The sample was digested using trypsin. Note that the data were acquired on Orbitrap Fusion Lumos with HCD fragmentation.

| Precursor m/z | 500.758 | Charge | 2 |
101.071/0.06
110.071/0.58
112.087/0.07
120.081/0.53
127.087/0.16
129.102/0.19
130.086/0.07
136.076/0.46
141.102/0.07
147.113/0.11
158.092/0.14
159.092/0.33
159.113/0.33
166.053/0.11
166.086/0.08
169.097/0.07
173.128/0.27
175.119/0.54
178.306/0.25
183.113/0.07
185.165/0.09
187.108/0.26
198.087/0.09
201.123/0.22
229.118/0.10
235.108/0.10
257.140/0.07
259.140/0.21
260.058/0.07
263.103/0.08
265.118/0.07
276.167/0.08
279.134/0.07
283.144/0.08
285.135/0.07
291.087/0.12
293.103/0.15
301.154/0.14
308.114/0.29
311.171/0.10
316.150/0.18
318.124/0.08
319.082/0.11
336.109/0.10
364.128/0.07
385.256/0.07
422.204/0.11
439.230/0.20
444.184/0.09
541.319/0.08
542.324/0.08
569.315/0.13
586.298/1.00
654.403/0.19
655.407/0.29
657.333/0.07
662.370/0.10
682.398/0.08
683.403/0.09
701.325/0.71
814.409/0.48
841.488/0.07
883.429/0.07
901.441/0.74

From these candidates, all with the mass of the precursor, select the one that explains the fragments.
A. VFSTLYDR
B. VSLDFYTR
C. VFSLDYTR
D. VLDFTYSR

The answer is B. Matches among the b and y ions: 2 for A, 8 for B, 4 for C and 2 for D.

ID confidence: very high, 99%
Interpreted peaks:
- immonium R-NH3, 112.087
- immonium F, 120.081
- immonium Y, 136.076
- y1-NH3, 158.092
- a2, 159.113
- b2-H2O, 169.097
- int. SL-CO, 173.128
- y1, 175.119
- int. SL-H2O, 183.113
- b2, 187.108
- int. SL, 201.123
- int. LD, 229.118
- int. DF-CO, 235.108
- y2-NH3, 259.140
- int. DF, 263.103
- int. YT, 265.118
- y2, 276.167
- int. SLD, 316.150
- y3-NH3, 422.204
- y3, 439.230
- y4, 586.298
- y5, 701.325
- y6, 814.409
- y7-H2O, 883.429
- y7, 901.441